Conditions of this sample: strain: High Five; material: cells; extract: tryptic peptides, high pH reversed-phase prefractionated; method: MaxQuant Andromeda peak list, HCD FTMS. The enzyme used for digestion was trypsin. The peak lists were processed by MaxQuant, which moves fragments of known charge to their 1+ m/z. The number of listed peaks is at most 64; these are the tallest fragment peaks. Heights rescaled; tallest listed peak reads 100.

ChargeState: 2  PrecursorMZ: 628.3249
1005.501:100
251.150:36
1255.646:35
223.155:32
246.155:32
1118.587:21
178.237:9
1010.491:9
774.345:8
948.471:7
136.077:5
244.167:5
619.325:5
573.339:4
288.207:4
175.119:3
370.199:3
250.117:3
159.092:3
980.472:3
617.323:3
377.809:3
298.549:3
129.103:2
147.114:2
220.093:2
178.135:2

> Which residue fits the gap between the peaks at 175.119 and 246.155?
The distance between the peaks is 71.036, which fits the residue mass of alanine (A), 71.037.

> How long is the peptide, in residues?
A total of 11 residues.

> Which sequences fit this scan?
HLGPYDVLDAR
Probability correct: 0.99

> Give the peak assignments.
136.08: imm. Y
175.12: y1
223.16: a2
246.16: y2
251.15: b2
573.34: y5
619.33: prec-H2O++
948.47: y8
1005.50: y9
1010.49: b9
1118.59: y10
1255.65: prec

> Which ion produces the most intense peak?
The ion at m/z 1005.501 is y9, corresponding to the last 9 residues (GPYDVLDAR), charge 1+.